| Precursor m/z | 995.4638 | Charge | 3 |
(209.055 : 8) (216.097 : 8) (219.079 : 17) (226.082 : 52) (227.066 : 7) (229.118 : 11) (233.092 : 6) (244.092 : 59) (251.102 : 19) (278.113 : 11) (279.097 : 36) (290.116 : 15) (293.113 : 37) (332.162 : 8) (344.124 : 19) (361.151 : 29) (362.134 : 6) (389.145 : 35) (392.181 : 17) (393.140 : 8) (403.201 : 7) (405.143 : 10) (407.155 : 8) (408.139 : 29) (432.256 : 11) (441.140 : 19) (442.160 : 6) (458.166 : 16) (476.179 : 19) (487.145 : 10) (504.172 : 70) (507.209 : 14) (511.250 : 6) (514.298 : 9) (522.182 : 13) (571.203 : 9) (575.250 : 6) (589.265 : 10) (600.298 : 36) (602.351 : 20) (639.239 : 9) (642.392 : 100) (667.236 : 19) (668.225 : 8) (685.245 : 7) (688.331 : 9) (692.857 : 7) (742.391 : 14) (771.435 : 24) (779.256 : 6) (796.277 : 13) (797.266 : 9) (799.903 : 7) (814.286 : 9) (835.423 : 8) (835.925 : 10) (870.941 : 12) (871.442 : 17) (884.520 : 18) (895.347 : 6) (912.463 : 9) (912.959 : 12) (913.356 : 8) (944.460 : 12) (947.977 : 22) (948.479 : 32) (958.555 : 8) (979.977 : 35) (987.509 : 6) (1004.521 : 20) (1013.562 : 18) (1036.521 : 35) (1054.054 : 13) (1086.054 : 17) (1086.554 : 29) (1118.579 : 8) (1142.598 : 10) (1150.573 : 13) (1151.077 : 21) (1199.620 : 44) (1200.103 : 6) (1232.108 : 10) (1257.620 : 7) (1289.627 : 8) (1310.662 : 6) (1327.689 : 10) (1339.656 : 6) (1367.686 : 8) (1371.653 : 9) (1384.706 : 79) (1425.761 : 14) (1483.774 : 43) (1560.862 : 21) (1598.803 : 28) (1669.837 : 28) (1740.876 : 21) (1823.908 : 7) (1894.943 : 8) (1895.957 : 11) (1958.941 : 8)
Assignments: y3 432.256, y5 642.392, y6 771.435, y7 884.520, y8 1013.562, y9 1142.598, y10 1199.620, y11 1327.689, y12 1384.706, y12²⁺ 692.857, y13 1483.774, y13²⁺ 742.391, y14 1598.803, y14²⁺ 799.903, y15 1669.837, y15²⁺ 835.423, y16 1740.876, y16²⁺ 870.941, y17²⁺ 944.460, y18 1958.941, y18²⁺ 979.977, y19²⁺ 1036.521, y20²⁺ 1086.054, y21²⁺ 1150.573, y22²⁺ 1232.108, y23²⁺ 1289.627, b2 244.092, b3 407.155, b4 522.182, b5 685.245, b6 814.286, b7 913.356, y11-NH3 1310.662, y12-NH3 1367.686, y17-CH4SO 1823.908, y17-CH4SO²⁺ 912.463, y18-CH4SO 1894.943, y18-CH4SO²⁺ 947.977, y19-CH4SO²⁺ 1004.521, y20-CH4SO²⁺ 1054.054, y21-CH4SO²⁺ 1118.579, y22-CH4SO²⁺ 1200.103, y23-CH4SO²⁺ 1257.620, b2-H2O 226.082, b2-NH3 227.066, b3-H2O 389.145, b4-H2O 504.172, b5-H2O 667.236, b5-NH3 668.225, b6-H2O 796.277, b6-NH3 797.266, b7-H2O 895.347, a2 216.097, int. AM(+15.99) 219.079, int. EV 229.118, int. YD-CO 251.102, int. NY 278.113, int. YD 279.097, int. AM(+15.99)A 290.116, int. YE 293.113, int. IAM(+15.99) 332.162, int. AM(+15.99)AA 361.151, int. YEV 392.181, int. NYD 393.140, int. IAM(+15.99)A 403.201, int. M(+15.99)AAD 405.143, int. DYE 408.139, int. YDY 442.160, int. DYEV 507.209, int. YDYE 571.203, y15²⁺+i 835.925, y16²⁺+i 871.442, y17-CH4SO²⁺+i 912.959, y18-CH4SO²⁺+i 948.479, y20²⁺+i 1086.554, y21²⁺+i 1151.077, y18-CH4SO+i 1895.957
Top candidate: ENYDYEVIAM(+15.99)AADVGQGEELEPLREK
Certainty: high, 99%
Monoisotopic mass: 2983.3757 Da
Share of listed intensity explained: 84%
Bonds covered: 21 of 25
Protein: Argininosuccinate synthase (argG, A3DBU1)
Position in protein: 26-51
Residues whose order the peaks leave open: E1-N2, P22-L23, R24-K26

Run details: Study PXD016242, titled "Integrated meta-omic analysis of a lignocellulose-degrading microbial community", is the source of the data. The proteins had been digested by trypsin. The instrument was Q Exactive, and the fragmentation method was HCD.